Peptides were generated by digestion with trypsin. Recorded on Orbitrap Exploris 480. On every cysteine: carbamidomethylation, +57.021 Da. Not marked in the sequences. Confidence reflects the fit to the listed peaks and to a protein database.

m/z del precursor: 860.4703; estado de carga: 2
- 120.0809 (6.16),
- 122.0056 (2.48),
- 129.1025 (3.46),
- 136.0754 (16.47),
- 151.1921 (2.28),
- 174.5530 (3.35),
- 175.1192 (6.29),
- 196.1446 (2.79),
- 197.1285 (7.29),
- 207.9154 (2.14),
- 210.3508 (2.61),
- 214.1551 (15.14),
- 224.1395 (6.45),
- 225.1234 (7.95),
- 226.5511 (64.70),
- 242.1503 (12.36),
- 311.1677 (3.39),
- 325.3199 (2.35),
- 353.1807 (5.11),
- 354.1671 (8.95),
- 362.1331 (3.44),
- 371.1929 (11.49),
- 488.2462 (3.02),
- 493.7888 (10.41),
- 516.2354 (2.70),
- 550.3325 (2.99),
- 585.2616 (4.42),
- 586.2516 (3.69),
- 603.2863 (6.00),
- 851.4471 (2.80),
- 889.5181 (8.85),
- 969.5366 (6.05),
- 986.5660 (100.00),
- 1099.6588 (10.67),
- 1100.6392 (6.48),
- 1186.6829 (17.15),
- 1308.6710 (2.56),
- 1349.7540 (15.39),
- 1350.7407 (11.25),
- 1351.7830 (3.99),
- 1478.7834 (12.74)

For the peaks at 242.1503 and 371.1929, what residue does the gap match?
A residue mass of 129.0426, that of glutamate (E), matches the observed gap of 129.0426.

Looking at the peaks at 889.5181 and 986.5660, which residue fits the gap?
The interval measures 97.0479 and matches proline (P), residue mass 97.0528.

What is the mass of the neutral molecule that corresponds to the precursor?
1718.926 Da, i.e. (m/z − 1.00728) × 2.

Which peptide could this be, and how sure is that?
QLEYSLPPLEVLYR
Probability: 0.99

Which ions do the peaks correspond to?
mz,ion
175.12,y1
550.33,y4
889.52,y7
986.57,y8
493.79,y8^2
1099.66,y9
1186.68,y10
1349.75,y11
1478.78,y12
242.15,b2
371.19,b3
969.54,y8-NH3
224.14,b2-H2O
225.12,b2-NH3
353.18,b3-H2O
354.17,b3-NH3
603.29,b5-H2O
214.16,a2
136.08,immonium Y

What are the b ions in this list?
b2 and b3.

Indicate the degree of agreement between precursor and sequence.
The theoretical value, m/z 860.4694, yields a relative error of +1.0 ppm.

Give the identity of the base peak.
Ion y8 is the peak at m/z 986.5660: the last 8 residues (PPLEVLYR), charge 1+.

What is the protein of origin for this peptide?
L-lactate dehydrogenase (cytochrome) (DAEQUDRAFT_700767, A0A165UDI9, Daedalea quercina), residues 393 to 406 (other genes whose proteins hold it: 1).